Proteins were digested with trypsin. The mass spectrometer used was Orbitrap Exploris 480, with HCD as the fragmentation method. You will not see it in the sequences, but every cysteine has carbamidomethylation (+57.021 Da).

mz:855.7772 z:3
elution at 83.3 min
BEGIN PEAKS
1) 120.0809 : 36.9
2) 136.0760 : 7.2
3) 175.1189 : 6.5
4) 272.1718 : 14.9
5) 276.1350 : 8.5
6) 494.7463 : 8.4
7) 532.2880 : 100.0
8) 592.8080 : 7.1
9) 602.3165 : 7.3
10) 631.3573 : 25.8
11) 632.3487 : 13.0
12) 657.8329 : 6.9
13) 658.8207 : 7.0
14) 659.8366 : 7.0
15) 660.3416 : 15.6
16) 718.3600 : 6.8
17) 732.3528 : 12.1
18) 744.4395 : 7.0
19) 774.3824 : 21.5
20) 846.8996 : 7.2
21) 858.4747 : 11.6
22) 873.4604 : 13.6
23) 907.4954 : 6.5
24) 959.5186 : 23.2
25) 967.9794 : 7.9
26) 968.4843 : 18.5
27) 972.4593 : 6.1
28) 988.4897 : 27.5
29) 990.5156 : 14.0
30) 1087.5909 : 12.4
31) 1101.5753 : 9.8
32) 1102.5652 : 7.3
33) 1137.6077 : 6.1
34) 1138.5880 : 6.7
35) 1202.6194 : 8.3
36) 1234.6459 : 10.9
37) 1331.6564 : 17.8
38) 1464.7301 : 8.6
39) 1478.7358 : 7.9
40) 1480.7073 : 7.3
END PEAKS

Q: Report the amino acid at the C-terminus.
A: R, arginine.

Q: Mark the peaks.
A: [(175.12, "y1 +R"), (272.17, "y2 +P"), (532.29, "y4 +PY"), (631.36, "y5 +V"), (744.44, "y6 +L"), (858.47, "y7 +N"), (959.52, "y8 +T"), (1087.59, "y9 +Q"), (1234.65, "y10 +F"), (1464.73, "y12 +TE"), (660.34, "b6"), (774.38, "b7 +N"), (873.46, "b8 +V"), (988.49, "b9 +D"), (494.75, "b9^2"), (1101.58, "b10 +L"), (1202.62, "b11 +T"), (1331.66, "b12 +E"), (1478.74, "b13 +F"), (967.98, "b17^2"), (592.81, "b11-H2O^2"), (657.83, "b12-NH3^2"), (1138.59, "b20-H2O^2"), (632.35, "a6"), (276.14, "int(FQ)"), (120.08, "F immonium"), (136.08, "Y immonium")]

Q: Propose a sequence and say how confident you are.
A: RFDGALNVDLTEFQTNLVPYPR
Confidence in the match: 99%